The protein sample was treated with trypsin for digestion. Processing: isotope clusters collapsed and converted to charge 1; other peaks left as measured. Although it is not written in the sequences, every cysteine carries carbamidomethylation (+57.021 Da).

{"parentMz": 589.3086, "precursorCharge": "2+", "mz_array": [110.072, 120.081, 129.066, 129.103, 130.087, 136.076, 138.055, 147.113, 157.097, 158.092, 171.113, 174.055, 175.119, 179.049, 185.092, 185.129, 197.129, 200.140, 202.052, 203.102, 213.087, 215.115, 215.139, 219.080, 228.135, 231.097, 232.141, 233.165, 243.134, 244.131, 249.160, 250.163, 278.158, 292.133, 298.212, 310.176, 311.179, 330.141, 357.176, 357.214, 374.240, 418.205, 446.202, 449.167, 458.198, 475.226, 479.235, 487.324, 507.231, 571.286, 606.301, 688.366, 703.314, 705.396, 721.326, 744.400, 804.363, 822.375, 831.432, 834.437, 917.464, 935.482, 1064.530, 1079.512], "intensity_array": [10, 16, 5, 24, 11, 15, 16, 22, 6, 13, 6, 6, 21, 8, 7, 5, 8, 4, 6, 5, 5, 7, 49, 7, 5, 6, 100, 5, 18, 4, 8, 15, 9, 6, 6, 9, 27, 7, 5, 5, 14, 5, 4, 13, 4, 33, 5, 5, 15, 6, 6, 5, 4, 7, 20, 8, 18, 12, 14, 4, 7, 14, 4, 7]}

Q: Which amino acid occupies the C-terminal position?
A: Lysine (K).

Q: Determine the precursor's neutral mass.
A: Taking the proton mass 1.00728 off the m/z and then multiplying by 2 gives 1176.603 Da.

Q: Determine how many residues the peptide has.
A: The peptide has 9 residues.

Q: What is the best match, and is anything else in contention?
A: LETEW[Dioxidation]INLK, 0.90

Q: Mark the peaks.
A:
129.103 → y1-H2O
130.087 → y1-NH3
147.113 → y1
215.139 → a2
243.134 → b2
357.214 → y3-NH3
374.240 → y3
446.202 → internal W[Dioxidation]IN
449.167 → internal TEW[Dioxidation]
487.324 → y4
688.366 → y5-NH3
705.396 → y5
834.437 → y6
935.482 → y7
1064.530 → y8

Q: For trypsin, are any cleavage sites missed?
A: None present.